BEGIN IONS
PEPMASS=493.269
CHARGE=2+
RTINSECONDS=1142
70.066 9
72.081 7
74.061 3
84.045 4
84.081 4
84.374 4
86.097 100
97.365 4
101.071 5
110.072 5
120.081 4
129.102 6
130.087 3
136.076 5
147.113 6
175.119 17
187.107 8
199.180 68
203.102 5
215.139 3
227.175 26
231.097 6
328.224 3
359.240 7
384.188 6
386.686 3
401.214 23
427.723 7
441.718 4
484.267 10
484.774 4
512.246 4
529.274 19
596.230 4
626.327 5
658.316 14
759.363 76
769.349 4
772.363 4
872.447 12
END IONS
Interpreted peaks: 175.119 y1 +R; 401.214 y3 +PE; 529.274 y4 +Q; 658.316 y5 +E; 759.363 y6 +T; 872.447 y7 +L; 227.175 b2 +LL; 328.224 b3 +T; 384.188 y3-NH3; 512.246 y4-NH3; 427.723 y7-H2O 2+; 199.180 a2; 484.267 precursor-H2O 2+; 203.102 int. TE-CO; 215.139 int. LT; 231.097 int. TE; 70.066 imm. P; 74.061 imm. T; 84.045 imm. E-H2O; 86.097 imm. L/I; 101.071 imm. Q
Candidate sequences:
1) LLTEQPER: 0.99
PTMs: none
Cleavages seen: 6 of 7
Protein: Poly(R)-hydroxyalkanoic acid synthase, class I (Pden_0958, A1B0M5)
Position in protein: 243-250
Taxon: Paracoccus denitrificans
Observed mass: 984.523 Da
Order taken from the database: P6-E7

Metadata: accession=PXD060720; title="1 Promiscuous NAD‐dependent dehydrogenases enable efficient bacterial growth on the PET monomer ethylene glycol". Sampled organism(s): Paracoccus denitrificans SD1. Recorded for this sample: material: cells. The protein sample was treated with trypsin for digestion. How were the spectra acquired? On Orbitrap Exploris 480, using HCD.